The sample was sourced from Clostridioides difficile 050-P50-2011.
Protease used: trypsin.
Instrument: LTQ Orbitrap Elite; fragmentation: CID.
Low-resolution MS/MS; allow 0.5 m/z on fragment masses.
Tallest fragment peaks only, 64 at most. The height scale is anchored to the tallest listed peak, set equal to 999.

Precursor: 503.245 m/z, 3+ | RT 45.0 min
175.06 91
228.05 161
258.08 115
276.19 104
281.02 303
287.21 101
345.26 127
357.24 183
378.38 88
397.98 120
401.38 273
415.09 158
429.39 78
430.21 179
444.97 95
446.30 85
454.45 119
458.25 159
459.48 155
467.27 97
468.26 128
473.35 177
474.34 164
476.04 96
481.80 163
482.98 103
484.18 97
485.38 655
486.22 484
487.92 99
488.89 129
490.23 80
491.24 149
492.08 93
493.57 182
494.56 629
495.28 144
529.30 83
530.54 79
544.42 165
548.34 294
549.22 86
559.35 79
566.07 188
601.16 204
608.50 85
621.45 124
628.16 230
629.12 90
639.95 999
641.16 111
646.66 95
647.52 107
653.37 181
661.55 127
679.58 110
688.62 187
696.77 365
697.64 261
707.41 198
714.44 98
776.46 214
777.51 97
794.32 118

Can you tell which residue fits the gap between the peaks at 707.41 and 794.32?
For a gap of 86.91, the match is serine (S), with residue mass 87.03.

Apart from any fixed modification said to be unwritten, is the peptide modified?
No, there is none to report.

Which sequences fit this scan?
NQMVQISYNPDAK
Confidence: almost certain

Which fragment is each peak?
ion	m/z
y4	430.21
y5 +N	544.42
y6 +Y	707.41
y7 +S	794.32
y7(2+)	397.98
y8(2+) +I	454.45
b4	473.35
b6 +QI	714.44
b7(2+) +S	401.38

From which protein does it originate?
Uncharacterized protein (BN1095_340104, A0A031WFX4), residues 131 to 143.

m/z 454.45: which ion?
The ion y8(2+) gives the peak at m/z 454.45; it corresponds to the last 8 residues (ISYNPDAK), charge 2+.